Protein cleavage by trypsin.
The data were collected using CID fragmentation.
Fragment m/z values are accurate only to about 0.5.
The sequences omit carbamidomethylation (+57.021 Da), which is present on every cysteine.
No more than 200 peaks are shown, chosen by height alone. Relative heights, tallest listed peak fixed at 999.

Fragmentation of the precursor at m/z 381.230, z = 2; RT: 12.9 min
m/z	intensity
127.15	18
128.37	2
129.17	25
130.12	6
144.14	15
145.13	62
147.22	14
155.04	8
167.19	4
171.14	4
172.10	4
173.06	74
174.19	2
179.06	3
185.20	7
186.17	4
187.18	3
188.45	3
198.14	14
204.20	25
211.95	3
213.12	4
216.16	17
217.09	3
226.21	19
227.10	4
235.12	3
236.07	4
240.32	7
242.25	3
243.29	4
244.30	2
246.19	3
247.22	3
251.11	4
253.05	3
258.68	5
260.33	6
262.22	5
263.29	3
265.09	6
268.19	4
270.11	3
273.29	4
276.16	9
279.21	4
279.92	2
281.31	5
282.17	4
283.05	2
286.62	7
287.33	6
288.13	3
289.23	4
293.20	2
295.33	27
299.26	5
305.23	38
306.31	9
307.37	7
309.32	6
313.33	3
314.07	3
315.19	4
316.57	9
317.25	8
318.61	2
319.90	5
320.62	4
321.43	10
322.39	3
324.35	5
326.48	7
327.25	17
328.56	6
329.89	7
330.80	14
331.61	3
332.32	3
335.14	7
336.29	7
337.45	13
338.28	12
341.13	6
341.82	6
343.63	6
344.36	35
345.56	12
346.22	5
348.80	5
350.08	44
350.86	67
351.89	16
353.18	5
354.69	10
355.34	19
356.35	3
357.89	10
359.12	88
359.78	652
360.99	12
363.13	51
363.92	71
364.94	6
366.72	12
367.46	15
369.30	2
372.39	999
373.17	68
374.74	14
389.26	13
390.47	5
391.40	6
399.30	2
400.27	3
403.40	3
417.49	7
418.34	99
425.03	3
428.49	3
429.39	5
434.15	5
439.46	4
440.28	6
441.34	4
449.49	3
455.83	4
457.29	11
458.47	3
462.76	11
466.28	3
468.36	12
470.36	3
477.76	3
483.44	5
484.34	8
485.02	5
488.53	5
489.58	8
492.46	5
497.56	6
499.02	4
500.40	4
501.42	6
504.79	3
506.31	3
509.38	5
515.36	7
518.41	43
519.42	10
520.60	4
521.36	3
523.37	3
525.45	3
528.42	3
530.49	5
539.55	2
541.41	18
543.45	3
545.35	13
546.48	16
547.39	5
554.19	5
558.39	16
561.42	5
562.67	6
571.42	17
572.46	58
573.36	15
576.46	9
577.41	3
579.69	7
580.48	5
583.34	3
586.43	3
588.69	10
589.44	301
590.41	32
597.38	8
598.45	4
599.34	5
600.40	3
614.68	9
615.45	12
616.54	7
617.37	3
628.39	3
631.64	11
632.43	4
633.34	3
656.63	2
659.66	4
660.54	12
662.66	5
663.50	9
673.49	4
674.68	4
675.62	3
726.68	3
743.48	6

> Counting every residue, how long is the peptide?
Number of residues: 7.

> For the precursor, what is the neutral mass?
The neutral mass is 760.445 Da, from (m/z − 1.00728) × 2.

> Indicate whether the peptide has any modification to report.
The answer is yes: carbamylation on K3.

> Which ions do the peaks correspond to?
precursor-H2O++ 372.39, y5+ 589.44, y4+ 418.34, b2+ 173.06, a2+ 145.13, y5-NH3+ 572.46, y3+ 305.23, b3+ 344.36, y5+ isotope 590.41, y5++ 295.33, y1-H2O+ 129.17, y2+ 204.20, y5-NH3+ isotope 573.36

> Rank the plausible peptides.
TAK[Carbamyl]LTGK, highly likely, 90%

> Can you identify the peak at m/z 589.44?
That's y5+ at m/z 589.44, in other words the last 5 residues (KLTGK), charge 1+.